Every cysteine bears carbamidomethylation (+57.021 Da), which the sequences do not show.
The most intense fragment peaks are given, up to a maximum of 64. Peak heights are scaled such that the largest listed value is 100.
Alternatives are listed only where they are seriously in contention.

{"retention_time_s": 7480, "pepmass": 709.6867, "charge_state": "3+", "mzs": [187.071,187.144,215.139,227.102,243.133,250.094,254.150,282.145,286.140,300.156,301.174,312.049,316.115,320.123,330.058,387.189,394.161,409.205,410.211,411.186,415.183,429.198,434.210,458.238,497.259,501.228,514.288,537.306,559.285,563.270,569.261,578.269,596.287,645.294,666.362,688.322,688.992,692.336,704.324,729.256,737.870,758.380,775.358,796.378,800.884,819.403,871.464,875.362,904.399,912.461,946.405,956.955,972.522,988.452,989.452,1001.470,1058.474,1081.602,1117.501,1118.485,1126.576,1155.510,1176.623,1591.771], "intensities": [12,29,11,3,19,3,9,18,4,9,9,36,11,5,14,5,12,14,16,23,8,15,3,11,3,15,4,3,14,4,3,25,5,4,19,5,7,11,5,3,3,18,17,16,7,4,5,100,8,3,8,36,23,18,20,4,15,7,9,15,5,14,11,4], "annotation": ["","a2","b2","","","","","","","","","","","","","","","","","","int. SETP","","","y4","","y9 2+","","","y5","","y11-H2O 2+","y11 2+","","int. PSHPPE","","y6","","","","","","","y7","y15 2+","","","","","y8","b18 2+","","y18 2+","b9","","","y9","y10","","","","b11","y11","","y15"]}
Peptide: TLPSHPPELPGPESETPGER
Conf.: 99%
Formula: C92H143N25O33 | Theoretical neutral mass: 2126.0280 Da | Error: +4.8 ppm | Share of listed intensity explained: 34% | Cleavages seen: 11 of 19 | From protein: HCLS1-associated protein X-1 (HAX1, O00165) | Protein positions: 99-118 | Neutral mass: 2126.038 Da | Order not fixed by the main ion series: T1-L2, P3-H5, P6-L9, P17-G18, E19-R20

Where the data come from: Derived from Homo sapiens. Conditions of this sample: material: cell lysate tryptic digest; method: 1D RP UHPLC-MS/MS, 480 min gradient. These are HCD spectra.